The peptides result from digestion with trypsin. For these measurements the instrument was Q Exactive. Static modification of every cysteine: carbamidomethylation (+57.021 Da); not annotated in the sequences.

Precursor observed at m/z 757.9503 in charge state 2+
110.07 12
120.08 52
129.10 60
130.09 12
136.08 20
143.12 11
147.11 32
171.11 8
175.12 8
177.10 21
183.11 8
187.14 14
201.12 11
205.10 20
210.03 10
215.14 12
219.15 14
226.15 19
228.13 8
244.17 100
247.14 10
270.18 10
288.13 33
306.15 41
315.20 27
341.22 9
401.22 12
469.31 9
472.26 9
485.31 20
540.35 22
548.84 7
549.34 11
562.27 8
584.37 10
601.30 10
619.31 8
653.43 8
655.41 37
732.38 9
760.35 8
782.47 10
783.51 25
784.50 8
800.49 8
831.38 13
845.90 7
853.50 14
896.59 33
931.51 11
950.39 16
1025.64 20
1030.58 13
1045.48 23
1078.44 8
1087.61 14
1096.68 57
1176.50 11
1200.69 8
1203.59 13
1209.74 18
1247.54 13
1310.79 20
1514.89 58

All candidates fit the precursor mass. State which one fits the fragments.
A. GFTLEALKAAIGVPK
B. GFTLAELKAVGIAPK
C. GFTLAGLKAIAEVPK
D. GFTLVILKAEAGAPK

Candidate B: GFTLAELKAVGIAPK.

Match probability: 99%
Peak labels:
120.08 imm. F
129.10 y_1-H2O
130.09 y_1-NH3
143.12 AV-CO internal
147.11 y_1
171.11 AV internal
177.10 a_2
187.14 TL-CO internal
205.10 b_2
215.14 TL internal
226.15 y_2-H2O
228.13 AVG internal
244.17 y_2
270.18 VGI internal
288.13 b_3-H2O
306.15 b_3
315.20 y_3
341.22 AVGI internal
401.22 b_4-H2O
472.26 b_5-H2O
485.31 y_5
548.84 y_11²⁺
584.37 y_6
601.30 b_6-H2O
619.31 b_6
655.41 y_7
732.38 b_7
783.51 y_8
896.59 y_9
931.51 b_9
1025.64 y_10
1030.58 b_10
1087.61 b_11
1096.68 y_11
1200.69 b_12
1209.74 y_12
1310.79 y_13
1514.89 precursor